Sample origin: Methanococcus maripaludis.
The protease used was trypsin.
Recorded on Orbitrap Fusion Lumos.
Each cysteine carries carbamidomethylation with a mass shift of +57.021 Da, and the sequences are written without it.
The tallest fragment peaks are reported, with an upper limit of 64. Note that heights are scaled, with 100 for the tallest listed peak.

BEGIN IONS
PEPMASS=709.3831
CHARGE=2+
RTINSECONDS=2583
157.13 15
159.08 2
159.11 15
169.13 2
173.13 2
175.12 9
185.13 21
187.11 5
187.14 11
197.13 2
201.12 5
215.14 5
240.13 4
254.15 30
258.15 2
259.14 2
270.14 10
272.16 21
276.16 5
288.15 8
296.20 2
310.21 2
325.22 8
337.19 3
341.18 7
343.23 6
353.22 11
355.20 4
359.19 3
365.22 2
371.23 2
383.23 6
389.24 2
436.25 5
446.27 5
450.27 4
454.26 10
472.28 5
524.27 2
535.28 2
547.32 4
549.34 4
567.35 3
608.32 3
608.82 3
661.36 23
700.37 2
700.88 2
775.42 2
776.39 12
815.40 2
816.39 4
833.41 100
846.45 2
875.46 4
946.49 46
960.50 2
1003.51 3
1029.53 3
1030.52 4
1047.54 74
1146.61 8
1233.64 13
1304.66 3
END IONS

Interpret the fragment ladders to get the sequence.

Precursor (2+) at m/z 709.3831: neutral mass 1416.752 Da.

y ions, from the C-terminus, starting at water plus a proton (19.018):
y1 175.12: +156.10 = R
y2 276.16: +101.04 = T
y3 389.24: +113.08 = L/I
y4 446.27: +57.03 = G
y5 547.32: +101.05 = T
y6 661.36: +114.04 = N
y7 776.39: +115.03 = D
y8 833.41: +57.02 = G
y9 946.49: +113.08 = L/I
y10 1047.54: +101.05 = T
y11 1146.61: +99.07 = V
y12 1233.64: +87.03 = S
y13 1304.66: +71.02 = A
From: last y ion; to: whole peptide (MH+); difference: 113.10 = L/I

b-ion series, N-terminus onward, starting at 1.007 (a proton):
b2 185.13: +184.12 = a gap (could be A + L/I, in either order)
b3 272.16: +87.03 = S
b4 371.23: +99.07 = V
b5 472.28: +101.05 = T

The match is LASVTIGDNTGITR (calculated mass 1416.757 Da). Telling L from I takes more than these masses.

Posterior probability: 99%
Fragment matches: y(1) 175.12; y(2) 276.16; y(3) 389.24; y(4) 446.27; y(5) 547.32; y(6) 661.36; y(7) 776.39; y(8) 833.41; y(9) 946.49; y(10) 1047.54; y(10) 2+ 524.27; y(11) 1146.61; y(12) 1233.64; y(13) 1304.66; b(2) 185.13; b(3) 272.16; b(4) 371.23; b(5) 472.28; y(2)-NH3 259.14; y(8)-H2O 815.40; y(8)-NH3 816.39; y(10)-NH3 1030.52; y(12)-H2O 2+ 608.32; b(3)-H2O 254.15; b(4)-H2O 353.22; b(5)-H2O 454.26; b(6)-H2O 567.35; a(2) 157.13; a(4) 343.23; p-H2O 2+ 700.37; p-NH3 2+ 700.88; internal-AS 159.08; internal-SV-CO 159.11; internal-VT-CO 173.13; internal-SV 187.11; internal-TI-CO 187.14; internal-TI-H2O 197.13; internal-VT 201.12; internal-TI 215.14; internal-ASV-H2O 240.13; internal-ASV 258.15; internal-SVT-H2O 270.14; internal-SVT 288.15; internal-ASVT 359.19; y(12)-H2O 2+ isotope 608.82